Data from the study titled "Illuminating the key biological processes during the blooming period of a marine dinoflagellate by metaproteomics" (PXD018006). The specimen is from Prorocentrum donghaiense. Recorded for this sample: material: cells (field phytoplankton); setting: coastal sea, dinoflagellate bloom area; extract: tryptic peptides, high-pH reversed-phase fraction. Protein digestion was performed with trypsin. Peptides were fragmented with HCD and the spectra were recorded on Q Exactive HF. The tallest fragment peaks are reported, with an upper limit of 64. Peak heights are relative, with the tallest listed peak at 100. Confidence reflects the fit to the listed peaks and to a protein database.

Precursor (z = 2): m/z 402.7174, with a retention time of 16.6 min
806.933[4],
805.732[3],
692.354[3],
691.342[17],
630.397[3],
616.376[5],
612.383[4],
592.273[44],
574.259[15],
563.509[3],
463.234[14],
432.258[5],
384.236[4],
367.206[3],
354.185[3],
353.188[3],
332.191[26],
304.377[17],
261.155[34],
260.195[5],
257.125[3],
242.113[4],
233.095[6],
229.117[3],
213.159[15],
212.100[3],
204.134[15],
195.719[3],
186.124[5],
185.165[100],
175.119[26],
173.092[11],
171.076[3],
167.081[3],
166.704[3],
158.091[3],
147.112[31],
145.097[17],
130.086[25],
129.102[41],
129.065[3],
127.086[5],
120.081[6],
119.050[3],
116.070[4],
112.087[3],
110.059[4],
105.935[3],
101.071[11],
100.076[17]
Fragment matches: y1 at 147.112, y2 at 204.134, y3 at 261.155, y4 at 332.191, y5 at 463.234, y6 at 592.273, y7 at 691.342, b2 at 213.159, y1-H2O at 129.102, y1-NH3 at 130.086, y2-H2O at 186.124, y6-H2O at 574.259, a2 at 185.165, internal AG-CO at 101.071, internal AG at 129.065, internal VE at 229.117
Sequence: LVEMAGGK
Reliability: very high, 99%
Chemical formula: C34H61N9O11S | Calculated monoisotopic mass: 803.4211 Da | Precursor mass error: -1.1 ppm | Matched intensity: 67% | Cleavages seen: 7 of 7 | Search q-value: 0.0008 | Precursor neutral mass: 803.420 Da